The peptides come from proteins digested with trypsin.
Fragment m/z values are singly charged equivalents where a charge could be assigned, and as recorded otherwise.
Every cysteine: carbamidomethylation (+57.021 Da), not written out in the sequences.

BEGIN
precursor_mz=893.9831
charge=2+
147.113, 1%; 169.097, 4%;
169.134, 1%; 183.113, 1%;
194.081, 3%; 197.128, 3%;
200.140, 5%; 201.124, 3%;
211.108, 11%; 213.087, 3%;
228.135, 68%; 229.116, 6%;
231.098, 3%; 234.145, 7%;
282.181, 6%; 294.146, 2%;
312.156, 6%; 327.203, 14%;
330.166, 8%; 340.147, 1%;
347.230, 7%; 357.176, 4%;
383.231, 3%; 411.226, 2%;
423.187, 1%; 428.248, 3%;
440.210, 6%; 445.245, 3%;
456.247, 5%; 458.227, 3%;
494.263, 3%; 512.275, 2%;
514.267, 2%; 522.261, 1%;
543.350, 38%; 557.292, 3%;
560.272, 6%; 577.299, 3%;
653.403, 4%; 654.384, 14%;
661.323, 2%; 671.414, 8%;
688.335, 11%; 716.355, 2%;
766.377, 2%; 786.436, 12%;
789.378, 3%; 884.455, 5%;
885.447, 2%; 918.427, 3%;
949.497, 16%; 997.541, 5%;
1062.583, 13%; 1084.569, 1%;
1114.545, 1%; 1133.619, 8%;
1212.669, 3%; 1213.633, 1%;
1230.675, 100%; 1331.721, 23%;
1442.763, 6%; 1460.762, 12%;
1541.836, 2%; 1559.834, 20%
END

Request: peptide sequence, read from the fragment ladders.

The precursor's neutral mass is 1785.952 Da, given m/z 893.9831 and charge 2+.

y ladder as read from the C-terminus, with water plus a proton (19.018) as the base:
y1 147.113: +128.095 = K
y2 234.145: +87.032 = S
y3 347.230: +113.085 = L/I
y5 543.350: +196.120 = a gap, perhaps P + V
y6 671.414: +128.064 = Q
y7 786.436: +115.022 = D
y8 949.497: +163.061 = Y
y9 1062.583: +113.086 = L/I
y10 1133.619: +71.036 = A
y11 1230.675: +97.056 = P
y12 1331.721: +101.046 = T
y13 1460.762: +129.041 = E
y14 1559.834: +99.072 = V
Delta mass, final y ion to intact peptide (MH+): 227.12 = a gap, perhaps A + R, or L/I + N, or Q + V

b series read N-terminus first; origin at a proton (1.007):
b2 228.135: +227.128 = a gap, perhaps A + R, or L/I + N, or Q + V
b3 327.203: +99.068 = V
b4 456.247: +129.044 = E
b5 557.292: +101.045 = T

Sequence with mass gaps: [227.128]VETPALYDQ[196.120]LSK. Each L may be isoleucine.

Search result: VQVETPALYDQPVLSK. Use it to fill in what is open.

227.128: VQ, 227.127 by calculation
196.120: PV, 196.121 by calculation
The whole peptide comes to 1785.951 Da, against 1785.952 measured.

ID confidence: almost certain, 99%
Identified fragments: 1230.675 -> y11, 228.135 -> b2, 543.350 -> y5, 1331.721 -> y12, 1559.834 -> y14, 949.497 -> y8, 327.203 -> b3, 654.384 -> y6-NH3, 1062.583 -> y9, 786.436 -> y7, 1460.762 -> y13, 211.108 -> b2-NH3, 688.335 -> internal-PALYDQ, 671.414 -> y6, 1133.619 -> y10, 330.166 -> internal-VET, 347.230 -> y3, 234.145 -> y2, 560.272 -> internal-PALYD, 282.181 -> internal-PAL, 312.156 -> internal-VET-H2O, 1442.763 -> y13-H2O, 200.140 -> a2, 456.247 -> b4, 357.176 -> internal-QVE, 653.403 -> y6-H2O, 169.097 -> internal-PA, 201.124 -> internal-LS, 458.227 -> internal-QVET, 428.248 -> a4, 197.128 -> internal-PV, 383.231 -> internal-TPAL, 213.087 -> internal-ET-H2O, 557.292 -> b5, 231.098 -> internal-ET, 445.245 -> internal-PALY, 1212.669 -> y11-H2O, 147.113 -> y1, 183.113 -> internal-LS-H2O, 169.134 -> internal-PV-CO